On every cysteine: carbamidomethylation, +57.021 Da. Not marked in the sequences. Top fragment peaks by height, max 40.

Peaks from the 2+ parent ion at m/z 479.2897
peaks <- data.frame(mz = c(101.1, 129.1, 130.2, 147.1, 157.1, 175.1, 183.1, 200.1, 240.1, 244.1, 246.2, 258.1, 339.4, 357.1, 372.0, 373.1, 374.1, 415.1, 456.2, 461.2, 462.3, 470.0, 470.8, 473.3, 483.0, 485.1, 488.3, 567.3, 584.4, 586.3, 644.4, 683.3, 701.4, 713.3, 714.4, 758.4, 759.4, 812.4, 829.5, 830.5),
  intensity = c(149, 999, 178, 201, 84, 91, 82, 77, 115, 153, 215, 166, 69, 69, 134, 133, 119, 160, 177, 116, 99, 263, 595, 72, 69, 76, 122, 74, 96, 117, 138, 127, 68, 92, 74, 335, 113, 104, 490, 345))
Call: KDQIVVQK (very strong)
Modified residues: none; Molecular formula: C42H76N12O13; Mass error: -0.7 ppm; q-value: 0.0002; Source protein: SH3 and cysteine-rich domain-containing protein 3 (STAC3, Q96MF2)
Annotation: y1-H2O = 129.1; y7 = 829.5; precursor-H2O++ = 470.0; y1 = 147.1; y4-NH3 = 456.2; y2-NH3 = 258.1; y7++ = 415.1; b2 = 244.1; a1 = 101.1; b3 = 372.0; b6 = 683.3; y3 = 374.1; y5 = 586.3; y7-NH3 = 812.4; b5 = 584.4; b4 = 485.1; b5-NH3 = 567.3; y4 = 473.3; y3-NH3 = 357.1

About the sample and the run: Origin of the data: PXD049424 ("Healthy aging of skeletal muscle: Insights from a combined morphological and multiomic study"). This sample is of Homo sapiens origin. Experimental condition: material: skeletal muscle biopsy; clinical group: healthy (no neuromuscular disorder); extract: whole tissue protein lysate, tryptic digest. Digest: trypsin. The instrument was Orbitrap Fusion Lumos, and the fragmentation method was HCD. MS2 resolution: low (0.5 m/z tolerance).